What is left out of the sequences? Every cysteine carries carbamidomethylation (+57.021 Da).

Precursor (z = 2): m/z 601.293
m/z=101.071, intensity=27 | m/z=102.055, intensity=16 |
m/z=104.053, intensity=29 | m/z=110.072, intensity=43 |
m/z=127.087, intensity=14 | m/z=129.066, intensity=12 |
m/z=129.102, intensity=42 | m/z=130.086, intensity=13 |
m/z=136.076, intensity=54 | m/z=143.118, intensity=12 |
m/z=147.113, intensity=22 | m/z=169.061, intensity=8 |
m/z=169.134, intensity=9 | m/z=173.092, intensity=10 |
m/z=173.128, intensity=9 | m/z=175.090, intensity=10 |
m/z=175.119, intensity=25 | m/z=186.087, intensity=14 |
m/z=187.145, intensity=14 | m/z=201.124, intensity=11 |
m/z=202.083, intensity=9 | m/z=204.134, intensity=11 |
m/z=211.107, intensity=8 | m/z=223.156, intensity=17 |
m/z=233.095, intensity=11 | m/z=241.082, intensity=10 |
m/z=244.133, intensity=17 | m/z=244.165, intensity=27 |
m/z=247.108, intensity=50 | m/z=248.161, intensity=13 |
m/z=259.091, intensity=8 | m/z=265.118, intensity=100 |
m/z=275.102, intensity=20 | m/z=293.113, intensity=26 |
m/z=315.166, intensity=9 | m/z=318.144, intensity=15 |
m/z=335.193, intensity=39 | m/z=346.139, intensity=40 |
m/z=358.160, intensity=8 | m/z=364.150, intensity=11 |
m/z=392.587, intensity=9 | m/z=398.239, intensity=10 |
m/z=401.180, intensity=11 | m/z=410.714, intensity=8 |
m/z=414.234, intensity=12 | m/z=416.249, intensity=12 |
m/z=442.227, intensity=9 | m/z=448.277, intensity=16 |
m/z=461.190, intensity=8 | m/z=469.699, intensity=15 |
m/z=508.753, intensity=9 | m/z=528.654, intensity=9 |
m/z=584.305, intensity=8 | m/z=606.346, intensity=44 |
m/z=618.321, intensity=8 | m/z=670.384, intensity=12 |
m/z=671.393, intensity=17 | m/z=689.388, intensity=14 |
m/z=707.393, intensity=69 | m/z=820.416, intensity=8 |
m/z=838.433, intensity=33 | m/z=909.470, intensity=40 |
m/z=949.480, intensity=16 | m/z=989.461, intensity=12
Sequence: EYAMTGTLSTK, probability 99%
Modifications: none; Formula: C51H84N12O19S; Calculated mass: 1200.5696 Da; Cleavages seen: 8 of 10; From protein: Receptor-like cytoplasmic kinase 1 (CARK1, Q9LUT0); Location: 246-256; Cleavage: one end was not made by the enzyme; Residues the ladder does not order: E1-Y2, G6-T7
Labelled peaks: 147.113 [y1], 248.161 [y2], 335.193 [y3], 448.277 [y4], 606.346 [y6], 707.393 [y7], 838.433 [y8], 909.470 [y9], 293.113 [b2], 364.150 [b3], 129.102 [y1-H2O], 130.086 [y1-NH3], 689.388 [y7-H2O], 820.416 [y8-H2O], 410.714 [y8-H2O++], 275.102 [b2-H2O], 346.139 [b3-H2O], 102.055 [a1], 265.118 [a2], 173.128 [int LS-CO], 201.124 [int LS], 233.095 [int MT], 104.053 [Imm-M], 136.076 [Imm-Y]

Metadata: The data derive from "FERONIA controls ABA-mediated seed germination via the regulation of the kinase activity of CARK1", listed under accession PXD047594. Sample from Arabidopsis thaliana. The peptides come from proteins digested with trypsin. Instrument = Q Exactive HF; fragmentation = HCD.